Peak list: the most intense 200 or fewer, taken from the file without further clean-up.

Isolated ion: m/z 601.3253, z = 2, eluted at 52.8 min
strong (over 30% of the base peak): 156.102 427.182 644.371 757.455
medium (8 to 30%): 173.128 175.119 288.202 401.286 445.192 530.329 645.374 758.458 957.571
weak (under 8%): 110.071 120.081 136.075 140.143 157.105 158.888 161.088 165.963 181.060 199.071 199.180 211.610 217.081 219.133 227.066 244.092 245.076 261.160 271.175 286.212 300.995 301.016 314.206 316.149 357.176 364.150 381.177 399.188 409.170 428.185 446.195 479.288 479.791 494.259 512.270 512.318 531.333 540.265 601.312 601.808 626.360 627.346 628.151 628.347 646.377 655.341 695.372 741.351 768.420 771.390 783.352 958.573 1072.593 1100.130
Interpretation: EDK[+72.0211]INELLR (fairly high)
Calculated monoisotopic mass: 1200.6350 Da
Bond coverage: 8 of 8
Assignments: 175.119 y1; 217.081 a2; 227.066 b2-18; 244.092 internal NE; 245.076 b2; 271.175 y2-17; 286.212 internal K[+72.0211]I-28; 288.202 y2; 314.206 internal K[+72.0211]I; 316.149 internal DK[+72.0211]; 357.176 internal INE; 401.286 y3; 427.182 b3-18; 428.185 b3-18 isotope; 445.192 b3; 446.195 b3 isotope; 479.288 y7^2+; 479.791 y7^2+ isotope; 512.318 y4-18; 530.329 y4; 531.333 y4 isotope; 540.265 b4-18; 626.360 y5-18; 627.346 y5-17; 628.347 y5-17 isotope; 644.371 y5; 645.374 y5 isotope; 646.377 y5 2nd isotope; 757.455 y6; 758.458 y6 isotope; 783.352 b6-18; 957.571 y7; 958.573 y7 isotope; 1072.593 y8

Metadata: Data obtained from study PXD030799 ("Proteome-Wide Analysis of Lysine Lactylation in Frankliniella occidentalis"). The biological source of the sample is Frankliniella sp. BIOUG14947-G11. Whole thrips ground in liquid nitrogen, urea lysis, TCA precipitation, trypsin digestion, anti-L-lactyllysine antibody immunoaffinity enrichment; nanoLC reversed-phase C18, 60 min gradient, Orbitrap data-dependent MS/MS (HCD). Sample details: material: whole insect; extract: anti-lactyllysine immunoaffinity enrichment. The peptides come from proteins digested with trypsin. Fragment spectra were generated by HCD and measured on Q Exactive HF.